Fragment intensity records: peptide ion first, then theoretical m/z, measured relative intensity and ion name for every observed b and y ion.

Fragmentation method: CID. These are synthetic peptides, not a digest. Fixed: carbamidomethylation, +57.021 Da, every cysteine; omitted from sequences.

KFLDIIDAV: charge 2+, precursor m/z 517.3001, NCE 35
189.123 [12.0%] "y2"
276.171 [2.0%] "b2"
304.150 [27.0%] "y3"
365.729 [4.0%] "b6++"
389.255 [16.0%] "b3"
417.234 [37.0%] "y4"
423.242 [16.0%] "b7++"
458.761 [93.0%] "b8++"
504.282 [9.0%] "b4"
530.318 [5.0%] "y5"
617.366 [70.0%] "b5"
645.345 [11.0%] "y6"
730.450 [93.0%] "b6"
758.429 [2.0%] "y7"
845.477 [49.0%] "b7"
916.514 [100.0%] "b8"

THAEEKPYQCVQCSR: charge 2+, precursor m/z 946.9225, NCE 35
310.151 [5.0%] "b3"
422.182 [3.0%] "y3"
439.194 [7.0%] "b4"
550.240 [9.0%] "y4"
568.236 [18.0%] "b5"
649.309 [3.0%] "y5"
696.331 [14.0%] "b6"
727.829 [2.0%] "y11++"
792.351 [1.0%] "y12++"
809.339 [8.0%] "y6"
827.869 [14.0%] "y13++"
859.867 [1.0%] "b14++"
896.399 [4.0%] "y14++"
937.398 [10.0%] "y7"
956.447 [1.0%] "b8"
1084.506 [5.0%] "b9"
1100.461 [5.0%] "y8"
1197.514 [100.0%] "y9"
1244.536 [1.0%] "b10"
1325.609 [15.0%] "y10"
1343.605 [2.0%] "b11"
1454.651 [8.0%] "y11"
1471.663 [2.0%] "b12"
1583.694 [6.0%] "y12"
1654.731 [3.0%] "y13"

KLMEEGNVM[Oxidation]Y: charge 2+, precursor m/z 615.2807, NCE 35
182.081 [10.0%] "y1"
242.186 [1.0%] "b2"
329.117 [45.0%] "y2"
373.227 [9.0%] "b3"
428.185 [12.0%] "y3"
451.226 [12.0%] "b8++"
502.269 [23.0%] "b4"
524.744 [100.0%] "b9++"
542.228 [4.0%] "y4"
599.249 [16.0%] "y5"
631.312 [14.0%] "b5"
688.333 [3.0%] "b6"
728.292 [14.0%] "y6"
802.376 [15.0%] "b7"
857.335 [14.0%] "y7"
901.445 [72.0%] "b8"
988.375 [5.0%] "y8"
1048.480 [43.0%] "b9"

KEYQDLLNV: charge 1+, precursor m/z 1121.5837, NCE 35
421.208 [3.0%] "b3"
549.267 [6.0%] "b4"
664.294 [30.0%] "b5"
701.383 [3.0%] "y6"
777.378 [33.0%] "b6"
864.446 [5.0%] "y7"
890.462 [100.0%] "b7"
993.489 [2.0%] "y8"
1004.505 [52.0%] "b8"